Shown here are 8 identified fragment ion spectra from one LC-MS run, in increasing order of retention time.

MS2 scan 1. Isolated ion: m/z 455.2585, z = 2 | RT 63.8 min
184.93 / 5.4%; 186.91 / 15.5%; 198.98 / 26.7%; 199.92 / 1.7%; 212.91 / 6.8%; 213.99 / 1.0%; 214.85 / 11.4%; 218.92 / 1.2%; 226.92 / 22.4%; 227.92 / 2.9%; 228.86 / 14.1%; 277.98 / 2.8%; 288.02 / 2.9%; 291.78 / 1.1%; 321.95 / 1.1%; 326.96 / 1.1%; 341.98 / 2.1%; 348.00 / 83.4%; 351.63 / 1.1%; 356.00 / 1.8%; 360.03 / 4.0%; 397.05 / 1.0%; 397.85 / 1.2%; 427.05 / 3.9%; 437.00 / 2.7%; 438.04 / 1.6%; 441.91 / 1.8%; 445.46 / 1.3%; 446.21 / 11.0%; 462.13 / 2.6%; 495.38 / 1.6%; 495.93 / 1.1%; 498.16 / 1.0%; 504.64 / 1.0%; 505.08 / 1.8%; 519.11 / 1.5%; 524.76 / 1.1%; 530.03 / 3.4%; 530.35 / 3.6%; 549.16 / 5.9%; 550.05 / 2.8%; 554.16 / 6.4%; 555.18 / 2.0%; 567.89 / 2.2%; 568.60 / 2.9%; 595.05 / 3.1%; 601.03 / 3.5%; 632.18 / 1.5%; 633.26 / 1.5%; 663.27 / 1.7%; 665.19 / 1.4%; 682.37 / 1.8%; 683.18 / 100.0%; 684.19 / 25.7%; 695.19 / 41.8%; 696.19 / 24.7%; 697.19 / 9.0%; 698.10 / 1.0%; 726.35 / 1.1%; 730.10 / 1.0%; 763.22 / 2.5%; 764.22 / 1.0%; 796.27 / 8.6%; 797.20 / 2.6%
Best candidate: LLEYLMK (95%)
Modifications: none; Molecular formula: C43H72N8O11S; Intensity explained: 42%; Neutral mass: 908.502 Da
Peak assignments:
- y2, 277.98
- y4, 554.16
- y5, 683.18
- y6, 796.27
- b2, 226.92
- b6, 763.22
- a2, 198.98
- p-H2O²⁺, 446.21
- y4+i, 555.18
- y5+i, 684.19
- b6+i, 764.22
- y6+i, 797.20

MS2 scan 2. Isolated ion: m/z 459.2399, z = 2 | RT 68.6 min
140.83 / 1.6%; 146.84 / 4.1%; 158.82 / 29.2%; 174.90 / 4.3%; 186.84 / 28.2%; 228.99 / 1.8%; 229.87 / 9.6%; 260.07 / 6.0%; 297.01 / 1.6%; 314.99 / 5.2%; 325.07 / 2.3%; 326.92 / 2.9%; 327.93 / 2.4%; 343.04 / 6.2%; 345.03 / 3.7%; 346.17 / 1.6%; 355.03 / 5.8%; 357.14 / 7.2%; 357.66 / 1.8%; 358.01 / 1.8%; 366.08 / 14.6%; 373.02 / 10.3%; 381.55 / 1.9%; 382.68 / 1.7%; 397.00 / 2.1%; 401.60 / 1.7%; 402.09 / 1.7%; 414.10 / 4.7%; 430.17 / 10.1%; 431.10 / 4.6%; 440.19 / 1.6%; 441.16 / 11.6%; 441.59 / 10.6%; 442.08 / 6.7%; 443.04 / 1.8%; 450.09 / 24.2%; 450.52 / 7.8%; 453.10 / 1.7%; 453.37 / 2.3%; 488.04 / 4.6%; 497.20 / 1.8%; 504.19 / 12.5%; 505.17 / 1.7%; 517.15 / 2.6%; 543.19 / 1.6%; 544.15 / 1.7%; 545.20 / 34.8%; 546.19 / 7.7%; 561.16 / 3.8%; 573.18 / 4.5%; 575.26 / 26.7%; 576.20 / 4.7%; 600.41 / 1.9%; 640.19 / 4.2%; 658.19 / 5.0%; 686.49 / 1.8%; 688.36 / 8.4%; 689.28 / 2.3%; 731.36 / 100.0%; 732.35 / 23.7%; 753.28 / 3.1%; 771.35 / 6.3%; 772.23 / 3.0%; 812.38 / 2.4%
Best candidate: DAWDGILK (99%)
Modifications: none; Molecular formula: C42H64N10O13; Intensity explained: 57%; Neutral mass: 916.465 Da
Peak assignments:
- y2, 260.07
- y4, 430.17
- y5, 545.20
- y6, 731.36
- y6²⁺, 366.08
- b2, 186.84
- b3, 373.02
- b4, 488.04
- b6, 658.19
- b7, 771.35
- b3-H2O, 355.03
- b6-H2O, 640.19
- b7-H2O, 753.28
- a3, 345.03
- p-H2O²⁺, 450.09
- y5+i, 546.19
- y6+i, 732.35
- b7+i, 772.23

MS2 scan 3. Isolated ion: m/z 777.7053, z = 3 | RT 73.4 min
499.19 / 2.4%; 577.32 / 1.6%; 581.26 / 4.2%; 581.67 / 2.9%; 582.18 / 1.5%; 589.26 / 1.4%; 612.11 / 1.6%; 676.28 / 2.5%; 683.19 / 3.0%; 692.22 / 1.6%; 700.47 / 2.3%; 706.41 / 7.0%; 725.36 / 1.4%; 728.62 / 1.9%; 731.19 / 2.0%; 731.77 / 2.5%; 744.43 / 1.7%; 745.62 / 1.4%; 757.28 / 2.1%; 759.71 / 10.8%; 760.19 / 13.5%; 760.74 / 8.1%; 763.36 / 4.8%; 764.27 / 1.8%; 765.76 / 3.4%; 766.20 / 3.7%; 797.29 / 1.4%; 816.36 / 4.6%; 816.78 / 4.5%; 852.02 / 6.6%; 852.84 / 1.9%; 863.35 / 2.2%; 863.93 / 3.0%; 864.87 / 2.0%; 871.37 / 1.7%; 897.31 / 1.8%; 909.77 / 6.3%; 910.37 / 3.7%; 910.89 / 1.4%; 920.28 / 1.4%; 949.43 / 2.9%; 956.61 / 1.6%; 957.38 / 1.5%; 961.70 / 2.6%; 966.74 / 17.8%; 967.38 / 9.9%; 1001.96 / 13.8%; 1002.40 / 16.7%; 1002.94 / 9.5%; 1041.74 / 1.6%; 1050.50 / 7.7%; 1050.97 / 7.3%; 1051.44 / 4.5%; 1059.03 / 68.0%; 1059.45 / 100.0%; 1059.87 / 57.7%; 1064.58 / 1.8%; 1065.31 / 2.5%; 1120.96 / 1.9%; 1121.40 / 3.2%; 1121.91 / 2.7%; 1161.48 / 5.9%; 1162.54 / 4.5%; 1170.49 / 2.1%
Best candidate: TLNANDALGHYPDWSSPTMLK (99%)
Modifications: none; Molecular formula: C103H155N27O33S; Intensity explained: 39%; Neutral mass: 2330.094 Da
Peak assignments:
- y6, 676.28
- y7, 763.36
- y8, 949.43
- y10, 1161.48
- y10²⁺, 581.26
- y13²⁺, 760.19
- y14²⁺, 816.36
- y15²⁺, 852.02
- y17²⁺, 966.74
- y18²⁺, 1002.40
- y19²⁺, 1059.45
- b7, 700.47
- b11, 1170.49
- y7+i, 764.27
- y10+i, 1162.54

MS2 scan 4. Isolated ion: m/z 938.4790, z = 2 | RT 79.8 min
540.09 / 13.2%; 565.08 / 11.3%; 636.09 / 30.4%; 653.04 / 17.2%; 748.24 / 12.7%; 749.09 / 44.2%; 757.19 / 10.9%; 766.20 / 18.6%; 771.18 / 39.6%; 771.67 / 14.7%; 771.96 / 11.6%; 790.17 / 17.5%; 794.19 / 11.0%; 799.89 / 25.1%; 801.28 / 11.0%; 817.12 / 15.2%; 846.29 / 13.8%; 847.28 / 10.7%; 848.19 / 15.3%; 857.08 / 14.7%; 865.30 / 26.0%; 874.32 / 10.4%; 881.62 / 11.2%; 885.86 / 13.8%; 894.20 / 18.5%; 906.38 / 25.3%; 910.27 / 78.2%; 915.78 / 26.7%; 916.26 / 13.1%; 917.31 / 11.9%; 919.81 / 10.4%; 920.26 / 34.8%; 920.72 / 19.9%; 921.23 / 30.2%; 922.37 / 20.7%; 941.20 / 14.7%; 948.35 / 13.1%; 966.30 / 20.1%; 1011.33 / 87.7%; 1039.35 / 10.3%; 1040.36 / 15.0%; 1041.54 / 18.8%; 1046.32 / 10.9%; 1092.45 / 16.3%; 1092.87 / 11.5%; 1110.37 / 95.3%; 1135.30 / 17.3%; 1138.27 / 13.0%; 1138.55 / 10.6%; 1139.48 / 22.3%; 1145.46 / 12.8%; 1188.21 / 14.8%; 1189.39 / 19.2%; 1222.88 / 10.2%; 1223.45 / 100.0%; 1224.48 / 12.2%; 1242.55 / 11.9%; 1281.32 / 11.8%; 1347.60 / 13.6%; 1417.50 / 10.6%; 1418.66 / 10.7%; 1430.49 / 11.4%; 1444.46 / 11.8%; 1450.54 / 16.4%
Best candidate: APDAANLIVTPAFSDM[+15.9949]VK (90%)
Modifications: oxidation on M16; Molecular formula: C83H134N20O27S; Intensity explained: 40%; Neutral mass: 1874.943 Da
Peak assignments:
- y8, 910.27
- y9, 1011.33
- y10, 1110.37
- y11, 1223.45
- y13, 1450.54
- b6, 540.09
- b7, 653.04
- b8, 766.20
- b9, 865.30
- b10, 966.30
- b7-NH3, 636.09
- b8-H2O, 748.24
- b10-H2O, 948.35
- y11+i, 1224.48

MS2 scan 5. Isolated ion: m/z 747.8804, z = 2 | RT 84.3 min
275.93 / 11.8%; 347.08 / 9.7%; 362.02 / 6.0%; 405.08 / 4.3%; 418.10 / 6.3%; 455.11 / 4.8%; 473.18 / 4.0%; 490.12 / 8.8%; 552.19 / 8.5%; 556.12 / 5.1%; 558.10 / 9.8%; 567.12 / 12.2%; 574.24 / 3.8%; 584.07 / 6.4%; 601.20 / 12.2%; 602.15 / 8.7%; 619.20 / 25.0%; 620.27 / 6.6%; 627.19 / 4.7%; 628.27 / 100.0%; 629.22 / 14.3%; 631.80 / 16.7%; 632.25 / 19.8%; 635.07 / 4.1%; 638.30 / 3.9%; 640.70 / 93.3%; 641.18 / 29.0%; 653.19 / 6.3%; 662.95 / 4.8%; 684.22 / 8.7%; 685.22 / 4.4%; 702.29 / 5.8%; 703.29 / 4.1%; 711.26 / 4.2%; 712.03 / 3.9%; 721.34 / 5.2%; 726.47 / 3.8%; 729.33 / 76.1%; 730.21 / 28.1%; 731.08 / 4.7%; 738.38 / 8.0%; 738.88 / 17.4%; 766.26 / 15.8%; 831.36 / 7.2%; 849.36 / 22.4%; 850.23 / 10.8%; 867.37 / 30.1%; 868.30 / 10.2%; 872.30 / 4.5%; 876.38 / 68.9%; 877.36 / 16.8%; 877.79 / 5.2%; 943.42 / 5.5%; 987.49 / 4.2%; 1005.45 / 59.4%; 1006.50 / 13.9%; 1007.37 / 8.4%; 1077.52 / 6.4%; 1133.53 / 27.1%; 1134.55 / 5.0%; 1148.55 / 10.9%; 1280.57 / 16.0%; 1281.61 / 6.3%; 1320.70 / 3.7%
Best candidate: TLFQEFTPLAGDR (99%)
Modifications: none; Molecular formula: C68H103N17O21; Intensity explained: 77%; Neutral mass: 1493.746 Da
Peak assignments:
- y3, 347.08
- y4, 418.10
- y6, 628.27
- y7, 729.33
- y8, 876.38
- y9, 1005.45
- y10, 1133.53
- y11, 1280.57
- y11²⁺, 640.70
- b3, 362.02
- b4, 490.12
- b5, 619.20
- b6, 766.26
- b7, 867.37
- b9, 1077.52
- b10, 1148.55
- b12, 1320.70
- y7-H2O, 711.26
- y9-H2O, 987.49
- y11-H2O²⁺, 631.80
- b4-NH3, 473.18
- b5-H2O, 601.20
- b7-H2O, 849.36
- p-H2O²⁺, 738.88
- b5+i, 620.27
- y6+i, 629.22
- y7+i, 730.21
- b7-H2O+i, 850.23
- b7+i, 868.30
- y8+i, 877.36
- y9+i, 1006.50
- y10+i, 1134.55
- y11+i, 1281.61

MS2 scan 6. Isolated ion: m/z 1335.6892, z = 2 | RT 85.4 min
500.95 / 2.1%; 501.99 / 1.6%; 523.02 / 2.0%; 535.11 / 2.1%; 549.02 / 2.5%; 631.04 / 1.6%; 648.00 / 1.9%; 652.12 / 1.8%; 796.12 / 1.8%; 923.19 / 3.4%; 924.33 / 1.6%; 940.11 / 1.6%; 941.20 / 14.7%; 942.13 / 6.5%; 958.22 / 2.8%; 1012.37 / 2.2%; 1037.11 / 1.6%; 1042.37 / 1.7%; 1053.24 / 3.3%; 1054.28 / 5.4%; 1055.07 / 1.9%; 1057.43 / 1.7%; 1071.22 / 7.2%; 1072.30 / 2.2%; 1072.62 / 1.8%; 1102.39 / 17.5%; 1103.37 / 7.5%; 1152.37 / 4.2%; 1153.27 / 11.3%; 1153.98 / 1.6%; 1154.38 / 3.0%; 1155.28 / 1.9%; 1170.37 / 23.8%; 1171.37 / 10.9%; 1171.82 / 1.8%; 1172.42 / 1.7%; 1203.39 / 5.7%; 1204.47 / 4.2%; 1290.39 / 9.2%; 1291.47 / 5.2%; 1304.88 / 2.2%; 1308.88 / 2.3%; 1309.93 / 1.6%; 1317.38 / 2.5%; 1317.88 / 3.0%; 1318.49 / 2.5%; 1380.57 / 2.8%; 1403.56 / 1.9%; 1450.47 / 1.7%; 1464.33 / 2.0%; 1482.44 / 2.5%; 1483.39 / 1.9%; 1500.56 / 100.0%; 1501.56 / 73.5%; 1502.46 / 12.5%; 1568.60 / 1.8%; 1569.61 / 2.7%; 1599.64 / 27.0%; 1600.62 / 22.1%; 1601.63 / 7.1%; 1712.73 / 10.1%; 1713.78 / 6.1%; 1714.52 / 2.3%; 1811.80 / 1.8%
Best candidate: QFAGDEPNVIVPISTPSAQAVVSSTR (90%)
Modifications: none; Molecular formula: C116H188N32O40; Intensity explained: 82%; Neutral mass: 2669.364 Da
Peak assignments:
- y5, 549.02
- y11, 1102.39
- y12, 1203.39
- y13, 1290.39
- y15, 1500.56
- y16, 1599.64
- y17, 1712.73
- b9, 958.22
- b10, 1071.22
- b11, 1170.37
- b13, 1380.57
- b15, 1568.60
- y15-H2O, 1482.44
- b5-H2O, 500.95
- b9-NH3, 941.20
- b10-H2O, 1053.24
- b10-NH3, 1054.28
- b11-H2O, 1152.37
- b11-NH3, 1153.27
- b9-NH3+i, 942.13
- b10+i, 1072.30
- y11+i, 1103.37
- b11+i, 1171.37
- y12+i, 1204.47
- y13+i, 1291.47
- y15-H2O+i, 1483.39
- y15+i, 1501.56
- y16+i, 1600.62
- y17+i, 1713.78

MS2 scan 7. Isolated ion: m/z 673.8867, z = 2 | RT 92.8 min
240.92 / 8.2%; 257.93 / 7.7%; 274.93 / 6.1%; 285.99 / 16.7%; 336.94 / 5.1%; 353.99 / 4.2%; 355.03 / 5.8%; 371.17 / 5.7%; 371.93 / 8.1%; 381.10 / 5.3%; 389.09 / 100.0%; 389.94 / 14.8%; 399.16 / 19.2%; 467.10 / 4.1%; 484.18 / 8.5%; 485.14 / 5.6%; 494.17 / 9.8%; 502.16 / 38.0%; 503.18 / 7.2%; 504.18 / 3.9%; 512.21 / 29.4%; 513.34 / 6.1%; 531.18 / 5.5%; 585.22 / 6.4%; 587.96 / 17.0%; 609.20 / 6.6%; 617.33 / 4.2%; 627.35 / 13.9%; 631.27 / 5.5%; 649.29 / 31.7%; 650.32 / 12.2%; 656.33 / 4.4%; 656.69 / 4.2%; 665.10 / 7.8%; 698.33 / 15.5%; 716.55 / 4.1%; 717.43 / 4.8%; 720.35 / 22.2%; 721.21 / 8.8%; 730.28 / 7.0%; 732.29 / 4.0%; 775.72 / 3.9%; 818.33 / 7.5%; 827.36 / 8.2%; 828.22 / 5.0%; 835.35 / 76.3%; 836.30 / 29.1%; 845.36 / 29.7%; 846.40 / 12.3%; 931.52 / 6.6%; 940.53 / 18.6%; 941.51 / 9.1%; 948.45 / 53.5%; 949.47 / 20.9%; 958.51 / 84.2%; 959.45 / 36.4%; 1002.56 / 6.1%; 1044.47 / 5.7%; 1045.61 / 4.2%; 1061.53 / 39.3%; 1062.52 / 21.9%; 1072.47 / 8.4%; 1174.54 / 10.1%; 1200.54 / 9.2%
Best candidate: TAILLDAFLNQK (99%)
Modifications: none; Molecular formula: C62H103N15O18; Intensity explained: 86%; Neutral mass: 1345.759 Da
Peak assignments:
- y3, 389.09
- y4, 502.16
- y5, 649.29
- y6, 720.35
- y7, 835.35
- y8, 948.45
- y9, 1061.53
- y9²⁺, 531.18
- y10, 1174.54
- y10²⁺, 587.96
- b3, 285.99
- b4, 399.16
- b5, 512.21
- b6, 627.35
- b7, 698.33
- b8, 845.36
- b9, 958.51
- b10, 1072.47
- b11, 1200.54
- y5-H2O, 631.27
- y7-NH3, 818.33
- b4-H2O, 381.10
- b5-H2O, 494.17
- b6-H2O, 609.20
- b8-H2O, 827.36
- b9-H2O, 940.53
- y4-H2O or a5, 484.18
- y3+i, 389.94
- y4+i, 503.18
- b5+i, 513.34
- y5+i, 650.32
- y6+i, 721.21
- b8-H2O+i, 828.22
- y7+i, 836.30
- b8+i, 846.40
- b9-H2O+i, 941.51
- y8+i, 949.47
- b9+i, 959.45
- y9+i, 1062.52

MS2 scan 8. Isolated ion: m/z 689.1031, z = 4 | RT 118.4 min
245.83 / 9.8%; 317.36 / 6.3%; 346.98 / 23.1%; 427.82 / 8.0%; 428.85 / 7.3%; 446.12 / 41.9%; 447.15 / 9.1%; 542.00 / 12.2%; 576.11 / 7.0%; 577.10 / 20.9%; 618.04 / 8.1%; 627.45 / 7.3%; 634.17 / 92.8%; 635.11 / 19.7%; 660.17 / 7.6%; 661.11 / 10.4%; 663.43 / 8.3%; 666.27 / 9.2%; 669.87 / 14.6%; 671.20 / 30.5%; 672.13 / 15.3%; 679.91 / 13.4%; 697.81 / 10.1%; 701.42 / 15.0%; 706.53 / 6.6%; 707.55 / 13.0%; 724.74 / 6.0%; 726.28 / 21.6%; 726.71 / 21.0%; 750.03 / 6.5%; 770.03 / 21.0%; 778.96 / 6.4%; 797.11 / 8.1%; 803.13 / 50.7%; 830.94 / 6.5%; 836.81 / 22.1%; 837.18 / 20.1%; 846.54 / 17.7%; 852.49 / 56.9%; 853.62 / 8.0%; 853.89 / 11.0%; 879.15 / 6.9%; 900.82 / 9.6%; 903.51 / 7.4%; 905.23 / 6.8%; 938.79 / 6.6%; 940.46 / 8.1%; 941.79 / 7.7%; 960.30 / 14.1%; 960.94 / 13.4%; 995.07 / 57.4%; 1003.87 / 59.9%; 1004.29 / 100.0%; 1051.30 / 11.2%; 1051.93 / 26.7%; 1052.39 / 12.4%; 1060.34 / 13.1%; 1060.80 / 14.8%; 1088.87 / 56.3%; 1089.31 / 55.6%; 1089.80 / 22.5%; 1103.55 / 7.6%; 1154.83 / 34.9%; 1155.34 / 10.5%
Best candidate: VVVAEHLGSDTFLHIDADSIGMVTAR (90%)
Modifications: none; Molecular formula: C120H193N33O39S; Intensity explained: 45%; Neutral mass: 2752.383 Da
Peak assignments:
- y2, 245.83
- y3, 346.98
- y4, 446.12
- y5, 577.10
- y6, 634.17
- y14²⁺, 750.03
- y24³⁺, 852.49
- b18²⁺, 960.30
- b19²⁺, 1004.29
- b20²⁺, 1060.80
- b21²⁺, 1088.87
- b22²⁺, 1154.83
- b22³⁺, 770.03
- b23³⁺, 803.13
- b24³⁺, 836.81
- y4+i, 447.15

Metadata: Source species: Rhizobium cf. leguminosarum. Whole-cell lysates in SDS buffer, acetone precipitation, urea/thiourea resuspension, TCEP reduction, chloroacetamide alkylation, overnight trypsin digestion, C18 StageTip cleanup; label-free DDA on LTQ Orbitrap Elite. The proteins had been digested by trypsin. The instrument in this experiment was LTQ Orbitrap Elite; ions were fragmented by CID. Low-resolution MS/MS; allow 0.5 m/z on fragment masses.